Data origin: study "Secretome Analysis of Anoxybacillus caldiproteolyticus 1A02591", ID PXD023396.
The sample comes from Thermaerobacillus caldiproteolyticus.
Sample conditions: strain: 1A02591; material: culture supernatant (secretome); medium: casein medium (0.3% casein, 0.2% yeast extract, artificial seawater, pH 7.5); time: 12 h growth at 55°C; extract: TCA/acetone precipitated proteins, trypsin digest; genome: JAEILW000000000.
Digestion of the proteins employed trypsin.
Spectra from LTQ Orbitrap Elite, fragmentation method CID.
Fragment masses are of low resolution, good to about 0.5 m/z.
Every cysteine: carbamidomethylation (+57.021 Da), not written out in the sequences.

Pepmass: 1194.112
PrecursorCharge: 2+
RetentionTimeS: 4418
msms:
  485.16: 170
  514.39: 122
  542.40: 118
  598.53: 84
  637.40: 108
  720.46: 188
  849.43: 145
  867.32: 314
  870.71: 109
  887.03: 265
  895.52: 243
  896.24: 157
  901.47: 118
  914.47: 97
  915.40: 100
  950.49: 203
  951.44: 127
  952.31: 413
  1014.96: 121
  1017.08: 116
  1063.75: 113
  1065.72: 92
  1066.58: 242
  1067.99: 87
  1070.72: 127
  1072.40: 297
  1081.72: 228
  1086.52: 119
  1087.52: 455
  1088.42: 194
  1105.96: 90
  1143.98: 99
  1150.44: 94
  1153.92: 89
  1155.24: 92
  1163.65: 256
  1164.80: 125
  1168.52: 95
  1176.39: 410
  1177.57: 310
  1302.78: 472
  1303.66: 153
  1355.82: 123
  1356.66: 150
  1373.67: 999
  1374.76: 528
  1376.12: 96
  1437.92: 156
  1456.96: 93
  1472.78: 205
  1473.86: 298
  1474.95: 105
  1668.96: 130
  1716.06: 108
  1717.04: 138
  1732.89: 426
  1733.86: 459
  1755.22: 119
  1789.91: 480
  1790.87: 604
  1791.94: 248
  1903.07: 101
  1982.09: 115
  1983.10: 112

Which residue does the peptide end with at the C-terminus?
Lysine, written K.

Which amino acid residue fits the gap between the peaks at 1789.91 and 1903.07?
Between the peaks lies a gap of 113.16, matching leucine or isoleucine (L/I), for which the residue mass is 113.08.

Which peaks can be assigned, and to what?
* 720.46 = y7
* 849.43 = y8
* 950.49 = y9
* 1087.52 = y10
* 1302.78 = y12
* 1373.67 = y13
* 1472.78 = y14
* 1732.89 = y16
* 867.32 = y16^2
* 1789.91 = y17
* 895.52 = y17^2
* 1903.07 = y18
* 952.31 = y18^2
* 485.16 = b4
* 915.40 = b8
* 1437.92 = b13
* 1982.09 = b18
* 1070.72 = b20^2
* 1356.66 = y13-NH3
* 637.40 = b6-H2O
* 951.44 = y9 M+1
* 1088.42 = y10 M+1
* 1303.66 = y12 M+1
* 1374.76 = y13 M+1
* 1733.86 = y16 M+1
* 1790.87 = y17 M+1
* 1983.10 = b18 M+1

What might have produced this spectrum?
IIEELGPYVANTHTESNIASTK (firm, 99%)